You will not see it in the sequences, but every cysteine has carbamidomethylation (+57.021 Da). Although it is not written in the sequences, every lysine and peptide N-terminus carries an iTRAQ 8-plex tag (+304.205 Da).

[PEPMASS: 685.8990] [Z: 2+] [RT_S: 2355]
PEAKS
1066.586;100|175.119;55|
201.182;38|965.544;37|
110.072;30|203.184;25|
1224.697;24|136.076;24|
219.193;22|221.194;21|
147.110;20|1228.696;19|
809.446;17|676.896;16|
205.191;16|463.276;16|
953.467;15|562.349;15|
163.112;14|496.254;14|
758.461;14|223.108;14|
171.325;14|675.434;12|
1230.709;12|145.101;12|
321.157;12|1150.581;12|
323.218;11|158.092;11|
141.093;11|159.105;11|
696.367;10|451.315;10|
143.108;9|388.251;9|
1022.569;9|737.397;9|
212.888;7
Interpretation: TGVLTVASYR (prob. 0.99)
Mods: only the fixed ones; Molecular formula: C54[13C]7H103N16[15N]O18; Calculated monoisotopic mass: 1369.7872 Da; Mass error: -2.7 ppm; Matched intensity: 34%; Backbone bonds with an ion: 6 of 9; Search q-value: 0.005; Order not fixed by the main ion series: T5-V6, A7-Y9
Identified fragments:
* 175.119 = y1
* 496.254 = y4
* 696.367 = y6
* 809.446 = y7
* 965.544 = y9
* 463.276 = b2
* 562.349 = b3
* 675.434 = b4
* 158.092 = y1-NH3
* 321.157 = y2-NH3
* 758.461 = b5-H2O
* 676.896 = precursor-H2O^2
* 136.076 = imm. Y

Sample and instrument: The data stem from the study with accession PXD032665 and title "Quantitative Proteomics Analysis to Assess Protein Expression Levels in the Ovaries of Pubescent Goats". The sample originates from Capra hircus. Recorded for this sample: strain: Anhui white goat; material: ovary; itraq mix: prepubertal and pubertal ovaries. Digested with trypsin. Instrument | Q Exactive HF.